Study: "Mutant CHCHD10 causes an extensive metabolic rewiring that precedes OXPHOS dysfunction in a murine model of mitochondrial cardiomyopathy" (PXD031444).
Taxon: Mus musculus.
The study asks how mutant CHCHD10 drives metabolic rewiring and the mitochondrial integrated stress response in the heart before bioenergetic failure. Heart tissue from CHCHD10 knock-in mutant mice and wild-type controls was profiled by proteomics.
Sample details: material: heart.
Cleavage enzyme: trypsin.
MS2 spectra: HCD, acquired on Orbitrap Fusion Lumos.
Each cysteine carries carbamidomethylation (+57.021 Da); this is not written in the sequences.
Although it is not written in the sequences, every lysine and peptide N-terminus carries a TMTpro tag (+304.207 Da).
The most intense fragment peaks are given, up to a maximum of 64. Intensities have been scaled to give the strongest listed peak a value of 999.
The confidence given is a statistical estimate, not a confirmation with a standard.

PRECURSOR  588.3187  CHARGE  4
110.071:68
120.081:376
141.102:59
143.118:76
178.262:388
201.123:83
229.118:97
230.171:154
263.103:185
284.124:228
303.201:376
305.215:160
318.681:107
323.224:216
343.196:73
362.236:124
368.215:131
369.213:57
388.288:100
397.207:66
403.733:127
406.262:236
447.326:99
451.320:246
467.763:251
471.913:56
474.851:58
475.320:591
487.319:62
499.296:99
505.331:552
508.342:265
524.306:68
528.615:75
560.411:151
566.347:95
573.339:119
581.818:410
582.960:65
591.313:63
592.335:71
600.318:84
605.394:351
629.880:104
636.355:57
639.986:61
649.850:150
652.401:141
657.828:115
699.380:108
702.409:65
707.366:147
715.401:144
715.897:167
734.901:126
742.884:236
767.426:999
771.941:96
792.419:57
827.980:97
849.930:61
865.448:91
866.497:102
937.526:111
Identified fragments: 451.320 is y1, 508.342 is y2, 605.394 is y3, 303.201 is y3²⁺, 600.318 is y8²⁺, 657.828 is y9²⁺, 707.366 is y10²⁺, 742.884 is y11²⁺, 792.419 is y12²⁺, 849.930 is y13²⁺, 406.262 is b1, 505.331 is b2, 652.401 is b3, 767.426 is b4, 866.497 is b5, 937.526 is b6, 702.409 is y4-NH3, 591.313 is y8-H2O²⁺, 487.319 is b2-H2O, 201.123 is internal-LS, 263.103 is internal-FD, 120.081 is Imm-F, 305.215 is whole tag
Best candidate: TVFDVAVDELSLNPGK and a calcium ion in place of two protons (+37.947 Da), position not fixed by the fragments, 90%
Neutral mass: 2349.246 Da